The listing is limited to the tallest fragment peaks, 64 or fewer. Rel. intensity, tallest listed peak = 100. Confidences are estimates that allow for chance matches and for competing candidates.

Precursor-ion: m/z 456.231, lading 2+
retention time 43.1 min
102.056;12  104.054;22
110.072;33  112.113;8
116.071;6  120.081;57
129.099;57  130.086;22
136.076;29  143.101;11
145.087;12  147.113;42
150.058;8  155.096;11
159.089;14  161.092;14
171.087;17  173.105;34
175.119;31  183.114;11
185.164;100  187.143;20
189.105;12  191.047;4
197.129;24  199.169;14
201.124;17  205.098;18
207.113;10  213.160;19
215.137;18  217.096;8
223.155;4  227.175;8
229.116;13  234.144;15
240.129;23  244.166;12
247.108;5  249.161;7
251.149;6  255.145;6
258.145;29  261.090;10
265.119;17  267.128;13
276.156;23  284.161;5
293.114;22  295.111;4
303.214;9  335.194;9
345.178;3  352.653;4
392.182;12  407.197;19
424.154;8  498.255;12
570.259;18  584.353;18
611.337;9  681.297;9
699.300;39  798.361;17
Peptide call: LVEYMEK
Confidence: confident
Other candidates: none
Modified residues: none; Monoisotopic mass: 910.4470 Da; Matched intensity: 36%; Cleavages seen: 5 of 6; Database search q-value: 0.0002; From protein: Niban apoptosis regulator 2 (FAM129B, A0A8V1AM04); Location: 427-433; Protein's organism: Gallus gallus
Labelled peaks: 185.164 a2; 147.113 y1; 699.300 y5; 136.076 Imm-Y; 258.145 y2-H2O; 276.156 y2; 104.054 Imm-M; 130.086 y1-NH3; 213.160 b2; 407.197 y3; 570.259 y4; 392.182 int. VEY; 102.056 Imm-E; 681.297 y5-H2O; 424.154 int. EYM

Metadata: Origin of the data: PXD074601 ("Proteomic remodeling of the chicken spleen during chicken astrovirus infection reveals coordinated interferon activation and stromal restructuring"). Sampled organism(s): Gallus gallus. Conditions of this sample: strain: specific-pathogen-free White Leghorn; material: spleen; time: 4 days post-infection. The sample was digested using trypsin. Measurements were performed with Q Exactive as the instrument.